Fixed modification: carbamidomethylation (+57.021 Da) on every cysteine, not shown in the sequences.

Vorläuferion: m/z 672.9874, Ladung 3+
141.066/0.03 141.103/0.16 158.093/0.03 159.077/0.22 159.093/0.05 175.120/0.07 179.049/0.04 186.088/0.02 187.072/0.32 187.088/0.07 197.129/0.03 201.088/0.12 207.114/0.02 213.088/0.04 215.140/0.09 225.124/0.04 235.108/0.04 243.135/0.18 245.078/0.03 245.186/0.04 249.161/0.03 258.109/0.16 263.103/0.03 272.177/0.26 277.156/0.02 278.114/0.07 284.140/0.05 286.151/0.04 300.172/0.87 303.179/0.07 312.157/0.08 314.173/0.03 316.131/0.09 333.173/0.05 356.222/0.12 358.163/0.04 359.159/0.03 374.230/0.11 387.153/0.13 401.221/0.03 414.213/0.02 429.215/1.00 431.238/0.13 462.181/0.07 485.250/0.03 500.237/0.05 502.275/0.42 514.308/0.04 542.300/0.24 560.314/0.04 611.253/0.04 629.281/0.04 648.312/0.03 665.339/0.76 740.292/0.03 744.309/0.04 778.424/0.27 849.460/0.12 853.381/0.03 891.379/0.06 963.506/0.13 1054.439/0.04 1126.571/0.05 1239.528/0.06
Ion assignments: 665.339 [y5], 502.275 [y4], 187.072 [b2], 778.424 [y6], 159.077 [a2], 243.135 [internal EL], 258.109 [b3], 387.153 [b4], 963.506 [y8], 431.238 [y3], 849.460 [y7], 201.088 [internal AE], 215.140 [internal EL-28], 175.120 [y1], 278.114 [internal YN], 303.179 [y2], 1239.528 [b11], 891.379 [b8], 1126.571 [y9], 333.173 [y5^2], 500.237 [b5], 744.309 [b7], 225.124 [internal EL-18], 629.281 [b6], 235.108 [internal YA], 358.163 [internal LED], 1054.439 [b9], 286.151 [y2-17], 249.161 [internal LY-28], 314.173 [internal AEL], 648.312 [y5-17], 359.159 [a4], 158.093 [y1-17], 245.078 [internal ED], 485.250 [y4-17], 263.103 [internal DF], 207.114 [internal YA-28], 277.156 [internal LY], 186.088 [internal NA], 414.213 [y3-17]
Possible sequences:
* DAAELEDFYNALYAQQR (confidence 0.99)
PTMs: none
Bond coverage: 15 of 16
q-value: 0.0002
From protein: Uncharacterized protein (NEMVEDRAFT_v1g232380, A7RX37)
Species: Nematostella vectensis
Observed mass: 2015.940 Da
Stretches of unproven order: D1-A2

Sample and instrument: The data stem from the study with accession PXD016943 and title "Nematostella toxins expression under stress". The sample was obtained from Nematostella vectensis. Sample details: material: whole polyps (3 females pooled); strain: North Carolina population; treatment: control (20 °C, normal conditions). Digestion enzyme: trypsin. Tandem mass spectra were obtained on Q Exactive by means of HCD fragmentation.